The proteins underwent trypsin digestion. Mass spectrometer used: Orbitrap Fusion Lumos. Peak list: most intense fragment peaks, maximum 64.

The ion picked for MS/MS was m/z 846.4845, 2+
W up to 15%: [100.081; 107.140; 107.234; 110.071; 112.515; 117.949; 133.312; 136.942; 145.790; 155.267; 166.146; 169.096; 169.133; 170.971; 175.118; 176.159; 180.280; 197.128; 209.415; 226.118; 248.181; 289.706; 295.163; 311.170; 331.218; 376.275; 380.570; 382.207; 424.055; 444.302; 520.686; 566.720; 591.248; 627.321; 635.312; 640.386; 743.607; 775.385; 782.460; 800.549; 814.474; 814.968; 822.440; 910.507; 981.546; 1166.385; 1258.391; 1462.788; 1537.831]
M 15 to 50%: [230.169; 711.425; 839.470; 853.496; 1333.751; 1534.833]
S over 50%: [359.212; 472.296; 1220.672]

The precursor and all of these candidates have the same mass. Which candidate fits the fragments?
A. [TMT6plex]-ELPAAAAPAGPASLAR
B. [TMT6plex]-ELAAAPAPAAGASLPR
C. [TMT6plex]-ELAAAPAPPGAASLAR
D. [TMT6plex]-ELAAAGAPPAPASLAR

Selected: A, [TMT6plex]-ELPAAAAPAGPASLAR. Matching the b and y ions to the spectrum gives 11 for A, 9 for B, 9 for C and 7 for D.

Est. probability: 99%
Explained peaks: y14 (1220.672), b1 (359.212), b2 (472.296), tag ion (230.169), y9 (839.470), b7 (853.496), b5 (711.425), y10 (910.507), a1 (331.218), a2 (444.302), b6 (782.460), b4 (640.386), y11 (981.546), y1 (175.118), internal-PAAAA (382.207), internal-PAAA (311.170), y9-NH3 (822.440), internal-PA (169.096), internal-PAG (226.118)